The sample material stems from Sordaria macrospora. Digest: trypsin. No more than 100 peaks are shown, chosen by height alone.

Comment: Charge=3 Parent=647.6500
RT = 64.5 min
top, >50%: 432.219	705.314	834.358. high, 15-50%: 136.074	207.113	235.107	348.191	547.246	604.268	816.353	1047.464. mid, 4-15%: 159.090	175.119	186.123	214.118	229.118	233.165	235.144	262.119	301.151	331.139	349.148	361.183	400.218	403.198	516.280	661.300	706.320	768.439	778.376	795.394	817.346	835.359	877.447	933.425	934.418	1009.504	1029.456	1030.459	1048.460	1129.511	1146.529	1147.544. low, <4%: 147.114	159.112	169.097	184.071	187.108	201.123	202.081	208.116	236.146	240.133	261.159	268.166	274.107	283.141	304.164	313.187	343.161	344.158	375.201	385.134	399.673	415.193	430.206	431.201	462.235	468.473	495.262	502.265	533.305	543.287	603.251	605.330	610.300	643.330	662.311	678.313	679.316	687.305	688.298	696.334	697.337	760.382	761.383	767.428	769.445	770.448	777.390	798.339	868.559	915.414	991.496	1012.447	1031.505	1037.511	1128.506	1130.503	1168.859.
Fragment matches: 175.119 -> y1 +R; 304.164 -> y2 +E; 361.183 -> y3 +G; 432.219 -> y4 +A; 547.246 -> y5 +D; 604.268 -> y6 +G; 705.314 -> y7 +T; 834.358 -> y8 +E; 933.425 -> y9 +V; 1047.464 -> y10 +N; 1146.529 -> y11 +V; 235.107 -> b2 +AY; 348.191 -> b3 +L; 495.262 -> b4 +F; 696.334 -> b6 +NS; 344.158 -> y3-NH3; 415.193 -> y4-NH3; 687.305 -> y7-H2O; 816.353 -> y8-H2O; 915.414 -> y9-H2O; 1029.456 -> y10-H2O; 1129.511 -> y11-NH3; 777.390 -> b7-H2O; 778.376 -> b7-NH3; 877.447 -> b8-NH3; 207.113 -> a2; 159.112 -> internal SV-CO; 169.097 -> internal SV-H2O; 184.071 -> internal NS-H2O; 186.123 -> internal VN-CO; 187.108 -> internal SV; 201.123 -> internal VE-CO; 202.081 -> internal NS; 214.118 -> internal VN; 229.118 -> internal VE; 233.165 -> internal LF-CO; 261.159 -> internal LF; 262.119 -> internal FN; 283.141 -> internal NSV-H2O; 301.151 -> internal NSV; 313.187 -> internal VVN; 331.139 -> internal FNS-H2O; 343.161 -> internal NVE; 349.148 -> internal FNS; 375.201 -> internal LFN; 400.218 -> internal NSVV; 462.235 -> internal LFNS; 136.074 -> immonium Y; 208.116 -> a2 13C; 697.337 -> b6 13C; 706.320 -> y7 13C; 835.359 -> y8 13C; 1030.459 -> y10-H2O 13C; 1048.460 -> y10 13C
Leading candidate: AYLFNSVVNVETGDAGER, 99%
Modified residues: none; Chemical formula: C84H129N23O30; Calculated mass: 1939.9276 Da; Precursor error: +0.3 ppm; Share of listed intensity explained: 84%; Protein match: Yippee domain-containing protein (SMACR_00114, A0A8S8ZSC5); Measured neutral mass: 1939.928 Da; Stretches of unproven order: A1-Y2, N5-S6